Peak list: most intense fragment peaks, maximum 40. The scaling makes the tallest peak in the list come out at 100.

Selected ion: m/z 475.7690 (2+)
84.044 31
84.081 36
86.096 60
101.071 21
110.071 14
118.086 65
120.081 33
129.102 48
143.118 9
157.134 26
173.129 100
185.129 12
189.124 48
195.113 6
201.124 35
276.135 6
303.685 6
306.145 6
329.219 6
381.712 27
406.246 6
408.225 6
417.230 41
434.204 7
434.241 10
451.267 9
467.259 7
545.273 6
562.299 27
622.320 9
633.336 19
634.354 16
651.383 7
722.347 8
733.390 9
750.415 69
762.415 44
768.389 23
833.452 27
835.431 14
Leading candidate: SIKTGFQAV (near certain, 98%)
Chemical formula: C43H71N11O13
Explained intensity: 75%
Cleavages seen: 5 of 8
Source protein: Eukaryotic translation initiation factor 2 subunit 2 (EIF2S2, P20042)
Protein's organism: Homo sapiens
Order not fixed by the main ion series: S1-I2, T4-F6
Matched peaks: {"immonium Q-NH3": 84.04, "immonium K-NH3": 84.08, "immonium L/I": 86.10, "immonium Q": 101.07, "y1": 118.09, "immonium F": 120.08, "a2": 173.13, "y2": 189.12, "b2": 201.12, "int. FQ": 276.14, "int. TGF": 306.15, "b3": 329.22, "b7++": 381.71, "b8-H2O++": 408.23, "b8++": 417.23, "int. TGFQ": 434.20, "int. KTGF": 434.24, "precursor-NH3++": 467.26, "y6": 622.32, "b6": 634.35, "y7-NH3": 733.39, "y7": 750.42, "b7": 762.42, "b8": 833.45}

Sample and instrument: The analysed material came from Homo sapiens. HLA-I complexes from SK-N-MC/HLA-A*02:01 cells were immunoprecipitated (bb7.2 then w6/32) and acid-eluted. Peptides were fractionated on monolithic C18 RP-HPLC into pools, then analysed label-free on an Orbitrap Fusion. Sample conditions: run type: fraction series; strain: SK-N-MC expressing HLA-A*02:01; material: cells; health: Ewing sarcoma; treatment: interferon gamma; dose: 100 IU/mL; time: 24 h; extract: HLA class I peptides (bb7.2 immunoprecipitation); fraction: 6. Digestion: none; peptides measured without protease treatment. Acquisition details: instrument Orbitrap Fusion, fragmentation HCD.